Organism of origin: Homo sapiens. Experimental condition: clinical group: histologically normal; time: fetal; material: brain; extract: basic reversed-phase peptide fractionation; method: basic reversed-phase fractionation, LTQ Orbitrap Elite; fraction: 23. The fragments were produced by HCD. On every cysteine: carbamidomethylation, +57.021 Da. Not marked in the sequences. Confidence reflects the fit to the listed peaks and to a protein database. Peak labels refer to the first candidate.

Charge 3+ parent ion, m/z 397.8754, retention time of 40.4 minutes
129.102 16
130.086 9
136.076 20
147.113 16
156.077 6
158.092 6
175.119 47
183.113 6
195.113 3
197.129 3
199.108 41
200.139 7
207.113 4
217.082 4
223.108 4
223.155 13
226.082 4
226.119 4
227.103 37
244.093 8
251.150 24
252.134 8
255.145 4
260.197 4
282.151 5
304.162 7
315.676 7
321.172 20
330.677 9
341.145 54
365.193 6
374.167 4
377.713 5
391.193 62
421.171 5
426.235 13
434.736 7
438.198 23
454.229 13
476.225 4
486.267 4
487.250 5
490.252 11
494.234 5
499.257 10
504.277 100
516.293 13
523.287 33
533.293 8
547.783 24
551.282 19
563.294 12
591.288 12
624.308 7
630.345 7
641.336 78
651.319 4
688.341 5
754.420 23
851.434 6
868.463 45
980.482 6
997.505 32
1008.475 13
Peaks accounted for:
  175.119 y1 +R
  304.162 y2 +E
  391.193 y3 +S
  504.277 y4 +L
  641.336 y5 +H
  321.172 y5^2+
  754.420 y6 +L
  377.713 y6^2+
  868.463 y7 +N
  434.736 y7^2+
  997.505 y8 +E
  499.257 y8^2+
  547.783 y9^2+ +P
  195.113 b2 +PP
  438.198 b4 +EN
  551.282 b5 +L
  688.341 b6 +H
  158.092 y1-NH3
  374.167 y3-NH3
  486.267 y4-H2O
  487.250 y4-NH3
  624.308 y5-NH3
  851.434 y7-NH3
  980.482 y8-NH3
  490.252 y8-H2O^2+
  421.171 b4-NH3
  523.287 a5
  199.108 PE-CO internal
  217.082 SE internal
  223.155 LH-CO internal
  226.082 EN-H2O internal
  227.103 PE internal
  244.093 EN internal
  251.150 LH internal
  341.145 PEN internal
  365.193 NLH internal
  454.229 PENL internal
  494.234 ENLH internal
  591.288 PENLH internal
Top candidate: PPENLHLSER, 99%
Molecular formula: C51H82N16O17
Theoretical neutral mass: 1190.6044 Da
Matched intensity: 80%
Protein: Neural cell adhesion molecule L1-like protein (CHL1, O00533)
Position in protein: 614-623
Taxon: Homo sapiens